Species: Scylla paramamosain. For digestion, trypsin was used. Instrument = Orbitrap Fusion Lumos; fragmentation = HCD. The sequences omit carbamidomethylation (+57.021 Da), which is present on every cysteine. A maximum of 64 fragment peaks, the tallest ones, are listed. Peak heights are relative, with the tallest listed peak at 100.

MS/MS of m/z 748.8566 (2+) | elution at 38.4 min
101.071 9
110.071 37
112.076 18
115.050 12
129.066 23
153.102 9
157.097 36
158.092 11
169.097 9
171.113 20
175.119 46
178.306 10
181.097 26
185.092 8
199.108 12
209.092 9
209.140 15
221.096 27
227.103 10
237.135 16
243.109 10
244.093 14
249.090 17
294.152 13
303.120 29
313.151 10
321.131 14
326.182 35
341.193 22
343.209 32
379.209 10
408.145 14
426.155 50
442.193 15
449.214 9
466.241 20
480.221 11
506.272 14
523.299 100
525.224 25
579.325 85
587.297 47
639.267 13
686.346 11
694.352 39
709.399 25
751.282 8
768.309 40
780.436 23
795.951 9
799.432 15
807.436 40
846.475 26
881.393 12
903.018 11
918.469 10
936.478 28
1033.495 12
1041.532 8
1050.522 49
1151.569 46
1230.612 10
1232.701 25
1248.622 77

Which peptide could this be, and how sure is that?
M(+15.99)TPTNELDLSGFR (prob. 0.99)

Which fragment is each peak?
y1-NH3 at 158.09, y1 at 175.12, b2-CH4SO at 185.09, a2 at 221.10, b2 at 249.09, int. PTN at 313.15, y3 at 379.21, int. PTNE at 442.19, y4-NH3 at 449.21, y4 at 466.24, y5 at 579.33, y6 at 694.35, y7 at 807.44, y8-H2O at 918.47, y8 at 936.48, y9-NH3 at 1033.50, y9 at 1050.52, y10 at 1151.57, y11-H2O at 1230.61, y11 at 1248.62

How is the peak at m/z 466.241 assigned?
m/z 466.241 is labelled y4, which refers to the last 4 residues (SGFR), charge 1+.